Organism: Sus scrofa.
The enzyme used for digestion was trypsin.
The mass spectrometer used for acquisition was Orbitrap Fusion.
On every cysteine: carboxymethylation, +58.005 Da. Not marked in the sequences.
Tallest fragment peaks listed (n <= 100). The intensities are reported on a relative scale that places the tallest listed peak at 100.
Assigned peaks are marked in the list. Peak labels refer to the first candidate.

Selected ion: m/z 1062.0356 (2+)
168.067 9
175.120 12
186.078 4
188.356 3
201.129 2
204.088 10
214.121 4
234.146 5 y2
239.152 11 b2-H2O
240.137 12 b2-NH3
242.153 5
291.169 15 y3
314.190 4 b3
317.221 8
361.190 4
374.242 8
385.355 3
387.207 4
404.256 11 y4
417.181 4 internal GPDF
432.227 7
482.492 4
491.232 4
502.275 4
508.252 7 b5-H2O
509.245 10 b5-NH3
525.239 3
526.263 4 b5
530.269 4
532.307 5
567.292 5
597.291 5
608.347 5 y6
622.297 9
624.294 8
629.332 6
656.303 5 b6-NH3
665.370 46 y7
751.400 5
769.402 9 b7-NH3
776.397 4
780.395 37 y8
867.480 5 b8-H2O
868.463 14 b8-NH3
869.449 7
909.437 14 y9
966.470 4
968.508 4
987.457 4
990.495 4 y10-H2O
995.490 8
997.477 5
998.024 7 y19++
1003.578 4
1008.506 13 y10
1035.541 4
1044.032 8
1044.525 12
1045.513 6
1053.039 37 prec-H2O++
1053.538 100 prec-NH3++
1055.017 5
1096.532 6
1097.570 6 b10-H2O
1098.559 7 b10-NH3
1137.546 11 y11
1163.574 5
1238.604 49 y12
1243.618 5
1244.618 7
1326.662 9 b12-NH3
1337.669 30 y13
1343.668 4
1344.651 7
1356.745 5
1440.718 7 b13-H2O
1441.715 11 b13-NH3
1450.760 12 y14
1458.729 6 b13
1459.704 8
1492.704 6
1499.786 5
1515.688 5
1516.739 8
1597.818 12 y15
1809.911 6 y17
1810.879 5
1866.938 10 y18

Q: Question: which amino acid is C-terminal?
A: Lysine [K].

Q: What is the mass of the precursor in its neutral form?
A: From (m/z − 1.00728) × 2 we get 2122.057 Da.

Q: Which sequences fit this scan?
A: QKGPDFLVTEVEN[Deamidated]GGFLGSK
Probability correct: 99%
Competing matches: none close

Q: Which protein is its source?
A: Multifunctional fusion protein (PKM, A0A8D0Y5R0), residues 793 to 812 (other genes whose proteins hold it: 1).